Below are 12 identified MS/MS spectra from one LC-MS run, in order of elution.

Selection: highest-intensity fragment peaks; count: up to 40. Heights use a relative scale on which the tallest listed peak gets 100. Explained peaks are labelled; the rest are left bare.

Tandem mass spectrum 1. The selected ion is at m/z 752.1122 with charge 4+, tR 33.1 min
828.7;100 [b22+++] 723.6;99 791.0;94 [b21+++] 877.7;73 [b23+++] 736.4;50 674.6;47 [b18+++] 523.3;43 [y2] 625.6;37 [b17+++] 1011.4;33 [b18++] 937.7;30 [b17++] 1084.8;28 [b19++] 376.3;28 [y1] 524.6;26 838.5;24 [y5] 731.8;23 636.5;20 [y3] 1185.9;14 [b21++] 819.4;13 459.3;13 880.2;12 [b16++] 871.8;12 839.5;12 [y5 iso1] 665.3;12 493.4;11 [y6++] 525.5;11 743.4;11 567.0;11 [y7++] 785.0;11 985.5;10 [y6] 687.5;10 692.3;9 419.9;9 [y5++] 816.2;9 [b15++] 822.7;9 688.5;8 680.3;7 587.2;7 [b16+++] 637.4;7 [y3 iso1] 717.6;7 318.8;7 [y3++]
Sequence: (tmt)-RQENPGHPGGAGGGEQDFM(ox)SDLM(ox)K(tmt) - 0.90
Mods: a TMT 6/10/11-plex tag on the N-terminus, oxidation on M19, oxidation on M23 and a TMT 6/10/11-plex tag on K24
Bond coverage: 8 of 23
Protein: Amyloid beta A4 precursor protein-binding family B member 1-interacting protein (APBB1IP, Q7Z5R6)

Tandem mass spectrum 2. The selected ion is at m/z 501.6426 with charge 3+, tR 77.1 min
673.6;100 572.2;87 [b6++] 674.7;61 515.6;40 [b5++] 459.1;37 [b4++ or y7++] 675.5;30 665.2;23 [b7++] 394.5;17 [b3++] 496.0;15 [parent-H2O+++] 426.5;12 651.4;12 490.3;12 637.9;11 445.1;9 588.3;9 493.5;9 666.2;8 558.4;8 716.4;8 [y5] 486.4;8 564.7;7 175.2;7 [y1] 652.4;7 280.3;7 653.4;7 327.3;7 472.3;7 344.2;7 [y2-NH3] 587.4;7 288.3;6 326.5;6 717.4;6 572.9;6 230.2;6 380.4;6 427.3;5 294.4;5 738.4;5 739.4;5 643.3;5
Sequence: (tmt)-K(tmt)AEELLWR - 0.95
Mods: a TMT 6/10/11-plex tag on the N-terminus and a TMT 6/10/11-plex tag on K1
Bond coverage: 4 of 7
Protein: Nonsense-mediated mRNA decay factor SMG5 (SMG5, Q9UPR3)

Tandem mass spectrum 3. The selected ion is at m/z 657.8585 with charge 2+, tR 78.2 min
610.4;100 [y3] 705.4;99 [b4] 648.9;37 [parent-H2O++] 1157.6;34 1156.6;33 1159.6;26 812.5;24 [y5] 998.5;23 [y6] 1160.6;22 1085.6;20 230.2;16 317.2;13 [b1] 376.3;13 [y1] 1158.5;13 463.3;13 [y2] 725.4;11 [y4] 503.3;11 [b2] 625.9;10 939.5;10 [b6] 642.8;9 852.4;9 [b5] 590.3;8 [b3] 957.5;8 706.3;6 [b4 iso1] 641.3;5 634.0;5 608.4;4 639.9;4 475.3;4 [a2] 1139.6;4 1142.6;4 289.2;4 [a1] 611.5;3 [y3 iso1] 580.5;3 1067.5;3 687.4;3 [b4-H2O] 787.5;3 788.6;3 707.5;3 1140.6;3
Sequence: (tmt)-SWSDFSK(tmt) - 0.99
Mods: a TMT 6/10/11-plex tag on the N-terminus and a TMT 6/10/11-plex tag on K7
Bond coverage: 6 of 6
Protein: Xylulose kinase (XYLB, O75191)

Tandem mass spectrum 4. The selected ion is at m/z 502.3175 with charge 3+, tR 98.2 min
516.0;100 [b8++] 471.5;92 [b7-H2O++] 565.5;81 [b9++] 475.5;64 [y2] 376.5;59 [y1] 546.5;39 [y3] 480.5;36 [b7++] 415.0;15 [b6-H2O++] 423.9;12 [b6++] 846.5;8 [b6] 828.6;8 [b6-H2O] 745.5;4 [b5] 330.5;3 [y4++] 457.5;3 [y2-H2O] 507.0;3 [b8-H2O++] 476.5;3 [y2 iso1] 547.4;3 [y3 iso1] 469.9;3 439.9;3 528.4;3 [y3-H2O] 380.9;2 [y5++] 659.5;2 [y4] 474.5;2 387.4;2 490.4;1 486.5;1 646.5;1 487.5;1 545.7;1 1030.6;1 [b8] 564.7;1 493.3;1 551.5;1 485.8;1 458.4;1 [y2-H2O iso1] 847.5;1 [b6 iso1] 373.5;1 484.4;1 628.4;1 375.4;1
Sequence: (tmt)-VSTEVTLAVK(tmt) - 0.99
Mods: a TMT 6/10/11-plex tag on the N-terminus and a TMT 6/10/11-plex tag on K10
Bond coverage: 5 of 9
Protein: Phosphatidylinositol-3-phosphatase SAC1 (SACM1L, Q9NTJ5)

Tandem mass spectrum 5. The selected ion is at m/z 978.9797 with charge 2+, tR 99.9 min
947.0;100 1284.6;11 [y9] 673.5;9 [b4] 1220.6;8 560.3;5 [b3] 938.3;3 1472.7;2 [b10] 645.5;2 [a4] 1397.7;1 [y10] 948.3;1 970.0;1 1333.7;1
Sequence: (tmt)-TTQIPQWC(cam)VEYM(ox)R - 0.90
Mods: a TMT 6/10/11-plex tag on the N-terminus, carbamidomethylation on C8 and oxidation on M12
Bond coverage: 3 of 12
Protein: ATP-dependent RNA helicase DHX15 (DHX15, O43143)

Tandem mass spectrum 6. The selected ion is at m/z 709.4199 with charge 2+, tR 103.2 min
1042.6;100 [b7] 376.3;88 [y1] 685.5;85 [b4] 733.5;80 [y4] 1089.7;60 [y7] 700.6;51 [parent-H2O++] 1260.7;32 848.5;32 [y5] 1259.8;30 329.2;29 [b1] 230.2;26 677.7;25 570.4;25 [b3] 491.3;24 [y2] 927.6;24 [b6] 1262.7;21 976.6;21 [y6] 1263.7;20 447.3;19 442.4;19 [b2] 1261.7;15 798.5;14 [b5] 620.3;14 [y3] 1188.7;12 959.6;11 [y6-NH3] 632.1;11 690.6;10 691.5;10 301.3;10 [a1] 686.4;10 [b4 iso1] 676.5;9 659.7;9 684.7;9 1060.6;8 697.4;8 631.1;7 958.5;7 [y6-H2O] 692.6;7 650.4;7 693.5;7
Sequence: (tmt)-VLQDLEDK(tmt) - 0.99
Mods: a TMT 6/10/11-plex tag on the N-terminus and a TMT 6/10/11-plex tag on K8
Bond coverage: 7 of 7
Protein: Pleckstrin homology domain-containing family A member 7 (PLEKHA7, Q6IQ23)

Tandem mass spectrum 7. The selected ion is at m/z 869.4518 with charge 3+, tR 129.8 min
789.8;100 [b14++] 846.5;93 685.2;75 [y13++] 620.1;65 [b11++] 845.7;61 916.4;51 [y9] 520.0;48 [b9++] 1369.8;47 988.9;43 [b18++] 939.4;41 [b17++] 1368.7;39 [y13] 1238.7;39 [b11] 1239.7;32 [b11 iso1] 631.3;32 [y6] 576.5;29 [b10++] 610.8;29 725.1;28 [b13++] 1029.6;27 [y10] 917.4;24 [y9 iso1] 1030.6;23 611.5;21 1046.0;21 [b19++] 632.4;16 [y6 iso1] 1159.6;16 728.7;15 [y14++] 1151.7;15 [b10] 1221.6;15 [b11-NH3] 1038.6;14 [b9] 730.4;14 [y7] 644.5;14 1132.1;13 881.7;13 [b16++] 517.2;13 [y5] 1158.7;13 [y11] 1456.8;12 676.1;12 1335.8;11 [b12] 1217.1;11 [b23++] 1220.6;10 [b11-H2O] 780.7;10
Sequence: (tmt)-HLGSQGGGDLSPLELADVNGDGLR - 0.99
Mods: a TMT 6/10/11-plex tag on the N-terminus
Bond coverage: 12 of 23
Protein: Protein FAM234B (FAM234B, A2RU67)

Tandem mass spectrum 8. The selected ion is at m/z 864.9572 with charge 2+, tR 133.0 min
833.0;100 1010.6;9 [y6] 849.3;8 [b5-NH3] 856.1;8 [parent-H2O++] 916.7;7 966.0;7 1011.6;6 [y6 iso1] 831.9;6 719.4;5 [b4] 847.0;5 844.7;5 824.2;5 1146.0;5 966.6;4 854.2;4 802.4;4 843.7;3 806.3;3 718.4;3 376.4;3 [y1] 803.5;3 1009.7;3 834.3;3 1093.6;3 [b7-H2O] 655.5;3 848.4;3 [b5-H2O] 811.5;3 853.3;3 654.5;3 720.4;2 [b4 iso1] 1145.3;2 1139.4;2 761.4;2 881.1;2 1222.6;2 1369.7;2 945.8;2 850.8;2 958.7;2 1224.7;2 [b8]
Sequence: (tmt)-NVEM(ox)FMNIEK(tmt) - 0.90
Mods: a TMT 6/10/11-plex tag on the N-terminus, oxidation on M4 and a TMT 6/10/11-plex tag on K10
Bond coverage: 3 of 9
Protein: SWI/SNF complex subunit SMARCC1 (SMARCC1, Q92922)

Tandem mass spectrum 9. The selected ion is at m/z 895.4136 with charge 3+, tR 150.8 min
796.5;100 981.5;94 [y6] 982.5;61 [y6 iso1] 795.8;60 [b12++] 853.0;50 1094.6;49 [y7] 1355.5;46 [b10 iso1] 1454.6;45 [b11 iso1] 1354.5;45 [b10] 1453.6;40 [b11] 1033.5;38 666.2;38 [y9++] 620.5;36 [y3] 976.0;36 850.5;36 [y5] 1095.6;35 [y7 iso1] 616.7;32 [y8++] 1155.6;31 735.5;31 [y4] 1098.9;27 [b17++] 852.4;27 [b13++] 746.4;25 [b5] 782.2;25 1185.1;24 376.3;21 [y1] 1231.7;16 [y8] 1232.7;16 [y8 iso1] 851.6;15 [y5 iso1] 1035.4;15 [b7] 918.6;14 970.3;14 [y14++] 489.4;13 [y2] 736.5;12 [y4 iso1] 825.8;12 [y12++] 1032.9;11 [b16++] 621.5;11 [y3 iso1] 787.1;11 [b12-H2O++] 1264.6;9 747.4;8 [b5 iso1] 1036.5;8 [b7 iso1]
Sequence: (tmt)-SPC(cam)GDC(cam)EGFDVHIMDDMIK(tmt) - 0.99
Mods: a TMT 6/10/11-plex tag on the N-terminus, carbamidomethylation on C3, carbamidomethylation on C6 and a TMT 6/10/11-plex tag on K19
Bond coverage: 11 of 18
Protein: Protein arginine N-methyltransferase 7 (PRMT7, Q9NVM4)

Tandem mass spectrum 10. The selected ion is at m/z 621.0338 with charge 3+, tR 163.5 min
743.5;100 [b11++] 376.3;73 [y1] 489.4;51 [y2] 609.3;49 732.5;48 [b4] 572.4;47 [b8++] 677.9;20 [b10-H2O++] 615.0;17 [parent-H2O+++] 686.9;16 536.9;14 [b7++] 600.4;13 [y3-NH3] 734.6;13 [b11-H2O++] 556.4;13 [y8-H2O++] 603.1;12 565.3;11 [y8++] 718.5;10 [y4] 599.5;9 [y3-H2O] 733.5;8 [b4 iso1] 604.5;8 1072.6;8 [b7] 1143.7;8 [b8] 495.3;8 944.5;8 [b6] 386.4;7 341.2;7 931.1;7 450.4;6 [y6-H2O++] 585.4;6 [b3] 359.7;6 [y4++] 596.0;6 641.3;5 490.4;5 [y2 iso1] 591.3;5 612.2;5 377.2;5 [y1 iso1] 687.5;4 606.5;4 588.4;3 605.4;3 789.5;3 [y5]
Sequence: (tmt)-LELFPDQATQLK(tmt) - 0.99
Mods: a TMT 6/10/11-plex tag on the N-terminus and a TMT 6/10/11-plex tag on K12
Bond coverage: 7 of 11
Protein: Mediator of RNA polymerase II transcription subunit 14 (MED14, O60244)

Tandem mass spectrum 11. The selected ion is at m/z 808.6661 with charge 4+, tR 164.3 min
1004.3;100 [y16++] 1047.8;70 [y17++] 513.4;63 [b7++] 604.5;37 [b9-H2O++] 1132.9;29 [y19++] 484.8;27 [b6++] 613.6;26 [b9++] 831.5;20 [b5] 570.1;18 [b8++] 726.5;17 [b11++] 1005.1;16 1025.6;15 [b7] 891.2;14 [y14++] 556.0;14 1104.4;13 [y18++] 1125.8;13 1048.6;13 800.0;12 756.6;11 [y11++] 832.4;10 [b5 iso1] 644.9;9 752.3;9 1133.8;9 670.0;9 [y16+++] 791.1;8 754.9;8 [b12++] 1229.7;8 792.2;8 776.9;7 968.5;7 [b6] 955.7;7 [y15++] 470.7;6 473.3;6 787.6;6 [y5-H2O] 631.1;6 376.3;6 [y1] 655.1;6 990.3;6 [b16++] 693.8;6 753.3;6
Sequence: (tmt)-QLC(cam)AEHGISPEGIVEEFATEGTDRK(tmt) - 0.99
Mods: a TMT 6/10/11-plex tag on the N-terminus, carbamidomethylation on C3 and a TMT 6/10/11-plex tag on K25
Bond coverage: 11 of 24

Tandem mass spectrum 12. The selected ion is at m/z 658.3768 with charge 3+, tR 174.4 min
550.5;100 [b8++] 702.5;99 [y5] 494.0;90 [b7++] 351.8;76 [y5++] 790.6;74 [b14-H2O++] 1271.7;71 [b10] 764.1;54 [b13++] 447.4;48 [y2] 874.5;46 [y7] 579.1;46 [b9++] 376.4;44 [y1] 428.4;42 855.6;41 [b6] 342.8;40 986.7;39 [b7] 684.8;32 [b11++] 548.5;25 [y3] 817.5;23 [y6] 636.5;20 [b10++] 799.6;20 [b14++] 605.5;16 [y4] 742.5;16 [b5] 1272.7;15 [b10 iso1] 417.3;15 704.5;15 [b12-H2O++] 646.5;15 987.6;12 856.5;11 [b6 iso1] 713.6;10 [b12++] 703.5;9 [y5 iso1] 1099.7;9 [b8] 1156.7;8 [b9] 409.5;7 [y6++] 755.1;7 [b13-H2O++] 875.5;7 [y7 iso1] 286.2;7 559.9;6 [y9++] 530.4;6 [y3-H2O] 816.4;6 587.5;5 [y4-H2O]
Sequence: (tmt)-GDINLLMLGDPGTAK(tmt) - 0.99
Mods: a TMT 6/10/11-plex tag on the N-terminus and a TMT 6/10/11-plex tag on K15
Bond coverage: 10 of 14
Protein: DNA replication licensing factor MCM5 (MCM5, P33992)

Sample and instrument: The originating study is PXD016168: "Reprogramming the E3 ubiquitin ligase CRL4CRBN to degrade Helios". The sample analysed here came from Homo sapiens. Experimental condition: run type: fraction series; strain: Jurkat; material: cells; health: T-cell acute lymphoblastic leukemia cell line; time: 4 hours; tmt channels: vehicle (DMSO) x3, ALV1 1 µM, ALV2 1 µM; fraction: 9. The enzyme used for digestion was trypsin. Fragmentation by CID; spectra measured on Orbitrap Fusion Lumos. Low-resolution MS/MS; allow 0.5 m/z on fragment masses.